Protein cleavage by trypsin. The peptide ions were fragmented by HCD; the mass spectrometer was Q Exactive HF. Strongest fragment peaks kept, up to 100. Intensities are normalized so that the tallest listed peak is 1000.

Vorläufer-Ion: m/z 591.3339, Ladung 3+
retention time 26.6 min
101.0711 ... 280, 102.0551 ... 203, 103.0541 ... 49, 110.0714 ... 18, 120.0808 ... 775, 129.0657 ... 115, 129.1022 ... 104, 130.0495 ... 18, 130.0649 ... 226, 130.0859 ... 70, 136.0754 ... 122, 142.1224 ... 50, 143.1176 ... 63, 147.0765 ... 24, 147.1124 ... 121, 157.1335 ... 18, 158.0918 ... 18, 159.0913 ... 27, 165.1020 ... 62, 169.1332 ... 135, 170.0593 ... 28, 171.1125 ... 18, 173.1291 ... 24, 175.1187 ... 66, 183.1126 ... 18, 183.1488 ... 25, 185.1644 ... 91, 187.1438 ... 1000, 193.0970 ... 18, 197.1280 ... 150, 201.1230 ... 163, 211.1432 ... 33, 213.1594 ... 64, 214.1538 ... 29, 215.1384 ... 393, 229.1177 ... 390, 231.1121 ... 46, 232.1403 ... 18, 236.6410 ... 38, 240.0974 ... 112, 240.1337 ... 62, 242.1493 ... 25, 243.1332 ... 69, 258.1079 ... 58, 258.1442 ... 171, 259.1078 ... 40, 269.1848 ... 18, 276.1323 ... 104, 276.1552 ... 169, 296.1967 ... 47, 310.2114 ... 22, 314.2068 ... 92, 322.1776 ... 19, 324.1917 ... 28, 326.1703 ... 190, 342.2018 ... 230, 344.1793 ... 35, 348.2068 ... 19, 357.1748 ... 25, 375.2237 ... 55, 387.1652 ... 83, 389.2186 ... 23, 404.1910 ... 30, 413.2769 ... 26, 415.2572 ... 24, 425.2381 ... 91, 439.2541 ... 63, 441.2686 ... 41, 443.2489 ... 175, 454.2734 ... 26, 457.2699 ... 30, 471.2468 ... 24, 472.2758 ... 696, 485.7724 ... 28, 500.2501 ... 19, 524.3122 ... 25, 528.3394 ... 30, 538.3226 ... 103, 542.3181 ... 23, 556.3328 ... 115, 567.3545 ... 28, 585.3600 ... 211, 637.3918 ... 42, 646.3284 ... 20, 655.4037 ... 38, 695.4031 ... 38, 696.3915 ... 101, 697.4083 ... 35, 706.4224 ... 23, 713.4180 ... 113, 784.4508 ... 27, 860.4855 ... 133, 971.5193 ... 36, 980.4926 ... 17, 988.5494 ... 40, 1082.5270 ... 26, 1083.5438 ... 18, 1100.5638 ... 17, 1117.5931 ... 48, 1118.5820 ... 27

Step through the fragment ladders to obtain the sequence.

The neutral mass is 1770.980 Da for the 3+ precursor at m/z 591.3339.

For the y series, read from the C-terminus and start from water plus a proton (19.018):
y1 147.1124: +128.0946 = K
y2 276.1552: +129.0428 = E
y3 375.2237: +99.0685 = V
y4 472.2758: +97.0521 = P
y5 585.3600: +113.0842 = L/I
y6 713.4180: +128.0580 = Q
y7 860.4855: +147.0675 = F
y8 988.5494: +128.0639 = Q
y9 1117.5931: +129.0437 = E
Gap from the last y ion to MH+: 654.39 = residues left unassigned

b series, N-terminal residue first, counted from a proton (1.007):
b2 215.1384: +214.1311 = a gap consistent with L/I + T
b3 314.2068: +99.0684 = V
b4 443.2489: +129.0421 = E
b5 556.3328: +113.0839 = L/I
b6 655.4037: +99.0709 = V
b7 784.4508: +129.0471 = E

So far the sequence reads <gap 214.1311>VELVEQFQLPVEK, with masses in place of the unread parts. Each L may be isoleucine.

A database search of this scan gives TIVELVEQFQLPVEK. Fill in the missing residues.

214.1311 Da is TI, whose residues add up to 214.132.
Calculated mass 1770.977 Da; observed 1770.980 Da.

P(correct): 0.99
Ion assignments: 147.11 = y1; 276.16 = y2; 375.22 = y3; 472.28 = y4; 236.64 = y4(2+); 585.36 = y5; 713.42 = y6; 860.49 = y7; 988.55 = y8; 1117.59 = y9; 215.14 = b2; 314.21 = b3; 443.25 = b4; 556.33 = b5; 655.40 = b6; 784.45 = b7; 129.10 = y1-H2O; 130.09 = y1-NH3; 258.14 = y2-H2O; 567.35 = y5-H2O; 695.40 = y6-H2O; 696.39 = y6-NH3; 348.21 = y6-H2O(2+); 971.52 = y8-NH3; 485.77 = y8-H2O(2+); 1100.56 = y9-NH3; 197.13 = b2-H2O; 296.20 = b3-H2O; 425.24 = b4-H2O; 538.32 = b5-H2O; 637.39 = b6-H2O; 187.14 = a2; 415.26 = a4; 528.34 = a5; 183.15 = LP-CO internal; 185.16 = IV-CO internal; 201.12 = VE-CO internal; 211.14 = LP internal; 213.16 = IV internal; 214.15 = QL-CO internal; 229.12 = VE internal; 240.10 = EQ-H2O internal; 242.15 = QL internal; 243.13 = EL internal; 258.11 = EQ internal; 276.13 = QF internal; 310.21 = LPV internal; 324.19 = IVE-H2O internal; 326.17 = PVE internal; 342.20 = IVE internal; 357.17 = VEQ internal; 389.22 = FQL internal; 404.19 = QFQ internal; 439.25 = LPVE internal; 441.27 = VELV internal; 471.25 = ELVE internal; 101.07 = imm(Q); 102.06 = imm(E); 120.08 = imm(F)